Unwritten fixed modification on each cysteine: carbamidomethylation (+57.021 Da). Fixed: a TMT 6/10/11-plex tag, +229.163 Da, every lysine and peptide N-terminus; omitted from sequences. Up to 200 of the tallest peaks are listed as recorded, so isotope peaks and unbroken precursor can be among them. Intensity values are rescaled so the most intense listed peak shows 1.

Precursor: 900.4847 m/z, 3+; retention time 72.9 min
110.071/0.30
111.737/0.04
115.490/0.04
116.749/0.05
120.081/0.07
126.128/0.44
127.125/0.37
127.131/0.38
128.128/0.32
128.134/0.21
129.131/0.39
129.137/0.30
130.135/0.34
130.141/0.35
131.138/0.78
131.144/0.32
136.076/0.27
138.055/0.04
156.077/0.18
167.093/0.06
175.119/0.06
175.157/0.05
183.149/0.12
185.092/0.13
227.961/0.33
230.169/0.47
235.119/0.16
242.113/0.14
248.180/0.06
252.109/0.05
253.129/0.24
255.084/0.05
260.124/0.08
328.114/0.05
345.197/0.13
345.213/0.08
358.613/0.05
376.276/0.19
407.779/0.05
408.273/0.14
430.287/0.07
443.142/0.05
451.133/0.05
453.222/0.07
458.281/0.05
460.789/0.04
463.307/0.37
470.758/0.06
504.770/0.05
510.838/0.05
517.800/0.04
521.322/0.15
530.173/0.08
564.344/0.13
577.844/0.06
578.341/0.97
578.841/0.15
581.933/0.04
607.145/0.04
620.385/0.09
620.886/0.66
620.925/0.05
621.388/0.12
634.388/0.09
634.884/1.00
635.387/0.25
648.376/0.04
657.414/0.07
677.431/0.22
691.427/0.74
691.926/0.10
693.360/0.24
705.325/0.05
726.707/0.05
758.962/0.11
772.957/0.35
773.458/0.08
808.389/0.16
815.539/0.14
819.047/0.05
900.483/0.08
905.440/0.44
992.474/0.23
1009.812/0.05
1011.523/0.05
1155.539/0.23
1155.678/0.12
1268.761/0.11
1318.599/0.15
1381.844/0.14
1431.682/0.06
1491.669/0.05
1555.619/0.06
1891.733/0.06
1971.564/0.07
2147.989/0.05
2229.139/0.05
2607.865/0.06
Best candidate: DLKPENLLYYSPDDDSK - 99%
Molecular formula: C113[13C]12H194N23[15N]3O39
Calculated mass: 2698.4310 Da
Backbone bonds with an ion: 14 of 16
Source protein: Calcium/calmodulin-dependent protein kinase type 1 (CaMKI, Q7JMV3)
Residues: 168-184
Organism: Drosophila melanogaster
Observed mass: 2698.432 Da
Interpreted peaks:
- reporter ion, 126.128
- reporter ion, 127.125
- reporter ion, 127.131
- reporter ion, 128.128
- reporter ion, 128.134
- reporter ion, 129.131
- reporter ion, 129.137
- reporter ion, 130.135
- reporter ion, 130.141
- reporter ion, 131.138
- reporter ion, 131.144
- immonium Y, 136.076
- internal SP, 185.092
- intact tag, 230.169
- internal PDD, 328.114
- b1, 345.197
- y1, 376.276
- b3^2+, 408.273
- a2, 430.287
- internal PDDD, 443.142
- y6^2+, 453.222
- b2, 458.281
- y2, 463.307
- b5^2+, 521.322
- internal PDDDS, 530.173
- b7^2+, 634.884
- b7^2+ iso1, 635.387
- b8^2+, 691.427
- b8^2+ iso1, 691.926
- y4, 693.360
- b9^2+, 772.957
- b9^2+ iso1, 773.458
- y5, 808.389
- b3, 815.539
- precursor^3+, 900.483
- y6, 905.440
- y7, 992.474
- y8, 1155.539
- b6, 1155.678
- b7, 1268.761
- y9, 1318.599
- b8, 1381.844
- y10, 1431.682

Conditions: Biological source: Drosophila melanogaster. Sample conditions: material: embryos; time: 18-24 h after egg laying; extract: anti-HA immunoprecipitation; mixed conditions: BRWD3-HA IP and Oregon-R control IP, 3 replicates each. The protein sample was treated with trypsin for digestion. Instrument: Orbitrap Fusion; fragmentation: HCD.